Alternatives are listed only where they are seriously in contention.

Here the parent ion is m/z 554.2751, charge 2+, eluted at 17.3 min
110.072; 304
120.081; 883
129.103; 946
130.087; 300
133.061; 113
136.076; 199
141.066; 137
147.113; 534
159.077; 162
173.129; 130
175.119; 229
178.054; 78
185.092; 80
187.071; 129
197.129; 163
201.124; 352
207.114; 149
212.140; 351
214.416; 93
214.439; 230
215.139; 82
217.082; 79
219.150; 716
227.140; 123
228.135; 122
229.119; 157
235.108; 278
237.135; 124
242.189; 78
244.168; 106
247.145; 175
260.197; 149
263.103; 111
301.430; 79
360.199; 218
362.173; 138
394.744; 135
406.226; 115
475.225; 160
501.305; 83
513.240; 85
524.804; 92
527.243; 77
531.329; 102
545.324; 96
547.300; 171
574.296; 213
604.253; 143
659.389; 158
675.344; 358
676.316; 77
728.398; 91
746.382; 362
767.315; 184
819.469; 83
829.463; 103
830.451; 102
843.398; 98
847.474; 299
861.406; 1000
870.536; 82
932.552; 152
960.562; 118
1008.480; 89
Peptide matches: {"VFDATVDNAR": "confident"}
PTMs: none | Molecular formula: C47H74N14O17 | Explained intensity: 35% | Cleavages seen: 8 of 9 | Protein match: Keratin, type I cytoskeletal 18b (krt18b, Q6PHE4) | Protein positions: 148-157 | Protein's organism: Danio rerio | Neutral mass: 1106.536 Da
Marked peaks:
861.406 → y8
120.081 → immonium F
219.150 → a2
746.382 → y7
675.344 → y6
175.119 → y1
360.199 → y3
574.296 → y5
247.145 → b2
475.225 → y4
362.173 → b3
843.398 → y8-H2O
1008.480 → y9

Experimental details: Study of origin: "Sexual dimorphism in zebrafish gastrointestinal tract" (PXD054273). The sample derives from Danio rerio. Cleavage enzyme: trypsin. These are HCD spectra acquired on Q Exactive HF.